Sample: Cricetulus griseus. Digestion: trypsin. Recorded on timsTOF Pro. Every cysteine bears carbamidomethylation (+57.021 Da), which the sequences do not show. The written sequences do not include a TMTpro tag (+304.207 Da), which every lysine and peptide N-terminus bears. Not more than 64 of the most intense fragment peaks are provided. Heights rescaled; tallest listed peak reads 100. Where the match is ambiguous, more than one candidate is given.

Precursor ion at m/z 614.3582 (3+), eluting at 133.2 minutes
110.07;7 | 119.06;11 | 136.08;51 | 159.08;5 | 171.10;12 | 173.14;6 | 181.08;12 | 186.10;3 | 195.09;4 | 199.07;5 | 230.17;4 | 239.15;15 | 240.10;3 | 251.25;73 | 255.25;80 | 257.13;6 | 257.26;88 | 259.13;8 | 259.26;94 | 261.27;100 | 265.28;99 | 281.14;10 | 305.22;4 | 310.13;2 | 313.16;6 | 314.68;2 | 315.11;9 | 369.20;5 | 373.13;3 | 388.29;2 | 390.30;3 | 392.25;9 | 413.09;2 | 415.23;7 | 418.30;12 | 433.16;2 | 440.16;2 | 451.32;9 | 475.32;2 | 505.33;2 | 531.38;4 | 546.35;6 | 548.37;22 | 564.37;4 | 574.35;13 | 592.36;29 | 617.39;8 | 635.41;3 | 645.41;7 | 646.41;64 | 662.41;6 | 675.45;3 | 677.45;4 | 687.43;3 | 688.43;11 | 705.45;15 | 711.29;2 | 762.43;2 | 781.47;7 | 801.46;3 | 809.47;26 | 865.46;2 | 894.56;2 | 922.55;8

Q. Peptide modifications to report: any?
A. The answer is no.

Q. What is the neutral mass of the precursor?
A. Neutral mass = 3 × (m/z − 1.00728) = 1840.053 Da.

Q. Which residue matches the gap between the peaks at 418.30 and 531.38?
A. Spacing 113.08 -> leucine or isoleucine (L/I), residue mass 113.08.

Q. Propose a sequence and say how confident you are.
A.
1. LLDYLQENPK, probability 0.99

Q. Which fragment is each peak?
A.
mz,ion
136.08,imm Y
390.30,a1
418.30,b1
451.32,y1
531.38,b2
548.37,y2
646.41,b3
662.41,y3
781.47,a4
809.47,b4
894.56,a5
922.55,b5

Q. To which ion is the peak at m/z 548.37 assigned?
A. Peak at m/z 548.37, assigned y2: the last 2 residues (PK), charge 1+.

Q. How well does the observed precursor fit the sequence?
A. Since the calculated m/z is 614.3603, the error works out to -3.5 ppm.